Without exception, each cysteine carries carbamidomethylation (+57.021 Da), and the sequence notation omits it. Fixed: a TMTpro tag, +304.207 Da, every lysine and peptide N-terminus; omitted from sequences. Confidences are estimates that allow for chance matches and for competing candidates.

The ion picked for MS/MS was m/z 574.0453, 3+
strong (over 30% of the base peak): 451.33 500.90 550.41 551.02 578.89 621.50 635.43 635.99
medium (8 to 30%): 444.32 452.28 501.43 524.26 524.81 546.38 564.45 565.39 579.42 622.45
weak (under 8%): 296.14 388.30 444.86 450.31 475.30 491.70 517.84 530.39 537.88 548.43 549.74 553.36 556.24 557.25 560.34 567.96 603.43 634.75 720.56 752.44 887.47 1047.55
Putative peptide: VIEQLLVGLK
Match confidence: 99%
Formula: C68[13C]14H144N14[15N]4O20; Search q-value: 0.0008; Protein match: Tubulin-specific chaperone D (TBCD, Q9BTW9); Residues: 361-370; Species: Homo sapiens; Measured neutral mass: 1719.114 Da
Assignments: 444.32 (b5++), 451.33 (y1), 452.28 (y1 isotope), 500.90 (b6++), 537.88 (y7++), 546.38 (y2-H2O), 550.41 (b7++), 564.45 (y2), 578.89 (b8++), 603.43 (y3-H2O), 621.50 (y3), 622.45 (y3 isotope), 635.43 (b9++), 720.56 (y4), 887.47 (b5)

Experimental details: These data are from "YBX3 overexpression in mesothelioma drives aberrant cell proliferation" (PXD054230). Sample species: Homo sapiens. Sample conditions: material: cultured cells; mixed conditions: mesothelioma patient-derived cell lines 7T, 8T, 13T and healthy primary control cells. Proteins were proteolysed with trypsin. Spectra were acquired by CID fragmentation; the instrument was Orbitrap Fusion Lumos. Fragment tolerance: 0.5 m/z.